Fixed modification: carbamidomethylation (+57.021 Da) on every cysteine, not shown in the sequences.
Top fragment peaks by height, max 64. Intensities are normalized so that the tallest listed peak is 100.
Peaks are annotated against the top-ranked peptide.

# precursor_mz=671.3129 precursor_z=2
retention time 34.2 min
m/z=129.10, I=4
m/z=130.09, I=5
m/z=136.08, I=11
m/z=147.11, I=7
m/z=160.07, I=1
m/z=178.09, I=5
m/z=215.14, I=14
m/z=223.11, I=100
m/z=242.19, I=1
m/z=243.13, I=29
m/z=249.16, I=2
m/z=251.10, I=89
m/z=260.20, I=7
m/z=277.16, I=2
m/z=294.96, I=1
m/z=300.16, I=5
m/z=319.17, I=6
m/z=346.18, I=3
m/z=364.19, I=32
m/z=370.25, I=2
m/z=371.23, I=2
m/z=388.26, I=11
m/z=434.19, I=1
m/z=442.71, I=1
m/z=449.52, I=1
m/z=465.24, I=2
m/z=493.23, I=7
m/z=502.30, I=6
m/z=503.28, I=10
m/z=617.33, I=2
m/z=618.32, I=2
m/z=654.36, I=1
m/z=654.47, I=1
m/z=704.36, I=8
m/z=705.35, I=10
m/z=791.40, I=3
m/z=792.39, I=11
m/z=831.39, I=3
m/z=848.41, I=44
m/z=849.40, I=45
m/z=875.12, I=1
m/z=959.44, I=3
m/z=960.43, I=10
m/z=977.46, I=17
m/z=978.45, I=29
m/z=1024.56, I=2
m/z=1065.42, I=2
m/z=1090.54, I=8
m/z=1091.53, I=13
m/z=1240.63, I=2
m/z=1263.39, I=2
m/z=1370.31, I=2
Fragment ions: 147.11 is y1 +K, 260.20 is y2 +L, 388.26 is y3 +Q, 503.28 is y4 +N[+0.9840], 618.32 is y5 +D, 705.35 is y6 +S, 792.39 is y7 +S, 849.40 is y8 +G, 978.45 is y9 +E, 1091.53 is y10 +L, 251.10 is b2 +SY, 364.19 is b3 +L, 493.23 is b4 +E, 129.10 is y1-18, 130.09 is y1-17, 242.19 is y2-18, 370.25 is y3-18, 371.23 is y3-17, 831.39 is y8-18, 960.43 is y9-18, 346.18 is b3-18, 1065.42 is b10-17, 223.11 is a2, 465.24 is a4, 215.14 is int(LE-28), 243.13 is int(LE), 249.16 is int(YL-28), 277.16 is int(YL), 300.16 is int(LEG), 136.08 is immonium Y
Match: SYLEGSSDN[+0.9840]QLK (98%)
Monoisotopic mass: 1340.6096 Da
Precursor mass error: +1.2 ppm
Backbone bonds with an ion: 10 of 11
Protein: Probable ATP-dependent RNA helicase DDX20 (DDX20, Q9UHI6)
Protein positions: 672-683
Species: Homo sapiens
Observed mass: 1340.611 Da
Residues whose order the peaks leave open: S1-Y2

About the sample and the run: This sample is of Homo sapiens origin. The sample was digested using trypsin. Fragmentation used: HCD.